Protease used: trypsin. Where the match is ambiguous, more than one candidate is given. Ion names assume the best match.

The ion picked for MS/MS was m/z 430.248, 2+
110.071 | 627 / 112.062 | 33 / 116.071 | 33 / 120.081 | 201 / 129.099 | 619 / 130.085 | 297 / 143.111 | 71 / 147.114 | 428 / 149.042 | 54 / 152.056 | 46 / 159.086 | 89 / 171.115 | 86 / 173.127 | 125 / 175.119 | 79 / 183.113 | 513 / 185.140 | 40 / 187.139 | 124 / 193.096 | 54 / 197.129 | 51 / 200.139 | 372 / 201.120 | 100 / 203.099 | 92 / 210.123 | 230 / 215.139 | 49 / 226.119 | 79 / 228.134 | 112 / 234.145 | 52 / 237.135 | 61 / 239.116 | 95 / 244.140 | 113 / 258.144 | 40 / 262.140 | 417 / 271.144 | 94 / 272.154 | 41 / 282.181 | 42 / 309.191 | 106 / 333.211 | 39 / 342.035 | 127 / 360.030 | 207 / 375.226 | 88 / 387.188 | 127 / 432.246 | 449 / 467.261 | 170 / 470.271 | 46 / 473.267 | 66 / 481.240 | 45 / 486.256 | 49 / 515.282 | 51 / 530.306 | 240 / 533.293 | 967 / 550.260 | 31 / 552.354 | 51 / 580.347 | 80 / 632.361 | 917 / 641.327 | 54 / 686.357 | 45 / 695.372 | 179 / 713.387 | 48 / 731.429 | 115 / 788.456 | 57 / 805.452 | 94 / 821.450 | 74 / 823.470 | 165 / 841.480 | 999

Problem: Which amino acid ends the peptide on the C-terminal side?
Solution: Lysine, symbol K.

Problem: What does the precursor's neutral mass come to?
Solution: Neutral mass: 858.481 Da; formula: (m/z − 1.00728) × 2.

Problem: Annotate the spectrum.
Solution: y1-NH3 = 130.085 | y1 = 147.114 | a2 = 200.139 | b2-H2O = 210.123 | b2 = 228.134 | y5-H2O^2+ = 258.144 | y2 = 262.140 | b3-H2O = 309.191 | y3 = 375.226 | internal-TGLD = 387.188 | y4 = 432.246 | b5-H2O = 467.261 | y5-H2O = 515.282 | y5 = 533.293 | b6-H2O = 580.347 | y6 = 632.361 | b7-H2O = 695.372 | b7 = 713.387 | y7 = 731.429

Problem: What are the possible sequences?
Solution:
* QVVTGLDK - 99%

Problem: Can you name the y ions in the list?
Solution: y1, y2, y3, y4, y5, y6 and y7.